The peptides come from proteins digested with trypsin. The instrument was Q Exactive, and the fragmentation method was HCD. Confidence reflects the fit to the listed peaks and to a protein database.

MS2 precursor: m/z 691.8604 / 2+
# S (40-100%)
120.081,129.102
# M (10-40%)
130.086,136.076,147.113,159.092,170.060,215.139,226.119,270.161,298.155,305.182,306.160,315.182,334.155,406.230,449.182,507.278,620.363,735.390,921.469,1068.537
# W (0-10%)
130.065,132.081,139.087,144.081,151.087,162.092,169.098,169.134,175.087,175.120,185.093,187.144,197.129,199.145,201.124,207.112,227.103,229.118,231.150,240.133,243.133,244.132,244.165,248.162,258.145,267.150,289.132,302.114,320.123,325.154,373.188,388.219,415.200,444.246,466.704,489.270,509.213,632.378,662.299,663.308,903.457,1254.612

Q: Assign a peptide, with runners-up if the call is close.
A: KWFWDLTTGTK
ID confidence: 99%

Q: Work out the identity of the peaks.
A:
147.113	y1
248.162	y2
305.182	y3
406.230	y4
507.278	y5
620.363	y6
735.390	y7
921.469	y8
1068.537	y9
1254.612	y10
315.182	b2
129.102	y1-H2O
130.086	y1-NH3
388.219	y4-H2O
489.270	y5-H2O
903.457	y8-H2O
298.155	b2-NH3
415.200	internal WDL
449.182	internal FWD
120.081	F immonium
159.092	W immonium